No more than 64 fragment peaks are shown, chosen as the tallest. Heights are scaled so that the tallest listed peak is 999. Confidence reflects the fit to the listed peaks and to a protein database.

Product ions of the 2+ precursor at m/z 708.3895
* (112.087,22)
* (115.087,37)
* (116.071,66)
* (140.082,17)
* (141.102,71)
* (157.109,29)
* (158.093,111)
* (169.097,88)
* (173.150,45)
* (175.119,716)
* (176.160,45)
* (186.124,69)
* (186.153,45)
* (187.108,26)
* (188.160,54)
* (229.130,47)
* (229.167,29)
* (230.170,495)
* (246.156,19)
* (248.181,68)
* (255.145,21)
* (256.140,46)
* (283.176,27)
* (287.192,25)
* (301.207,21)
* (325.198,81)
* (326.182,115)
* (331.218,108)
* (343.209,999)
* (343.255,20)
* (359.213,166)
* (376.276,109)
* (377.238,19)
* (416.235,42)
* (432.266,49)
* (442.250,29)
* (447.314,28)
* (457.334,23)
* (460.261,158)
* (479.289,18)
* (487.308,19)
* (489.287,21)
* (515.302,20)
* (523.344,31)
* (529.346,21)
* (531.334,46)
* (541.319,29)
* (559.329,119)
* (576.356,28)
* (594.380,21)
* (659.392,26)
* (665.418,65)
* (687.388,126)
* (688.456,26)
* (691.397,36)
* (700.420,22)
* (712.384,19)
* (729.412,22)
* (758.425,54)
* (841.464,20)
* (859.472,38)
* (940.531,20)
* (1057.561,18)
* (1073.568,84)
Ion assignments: 175.12 -> y1 +R, 246.16 -> y2 +A, 343.21 -> y3 +P, 1057.56 -> y10, 359.21 -> b1 +(+229.16)-E, 460.26 -> b2 +T, 559.33 -> b3 +V, 687.39 -> b4 +Q, 758.43 -> b5 +A, 859.47 -> b6 +T, 1073.57 -> b8 +VD, 157.11 -> y1-H2O, 158.09 -> y1-NH3, 229.13 -> y2-NH3, 325.20 -> y3-H2O, 326.18 -> y3-NH3, 442.25 -> b2-H2O, 541.32 -> b3-H2O, 841.46 -> b6-H2O, 940.53 -> b7-H2O, 331.22 -> a1, 432.27 -> a2, 531.33 -> a3, 659.39 -> a4, 141.10 -> internal PA-CO, 169.10 -> internal PA, 112.09 -> Imm-R-NH3, 230.17 -> intact tag
Peptide: (+229.16)-ETVQATVDPAR, probability 99%
Precursor error: +1.8 ppm; Matched intensity: 76%; Cleavages seen: 9 of 10; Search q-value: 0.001; From protein: SAM domain-containing protein (EMIHUDRAFT_115332, R1CSC5); Position in protein: 313-323; Species: Emiliania huxleyi; Measured neutral mass: 1414.764 Da; Order taken from the database: V7-D8

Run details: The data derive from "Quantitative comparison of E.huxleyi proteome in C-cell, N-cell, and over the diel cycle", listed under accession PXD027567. Sample from Emiliania huxleyi. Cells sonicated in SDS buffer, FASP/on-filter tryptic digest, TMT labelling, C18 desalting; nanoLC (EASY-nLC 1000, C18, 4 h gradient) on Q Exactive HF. Enzyme: trypsin. The mass spectrometer used was Q Exactive HF, with HCD as the fragmentation method.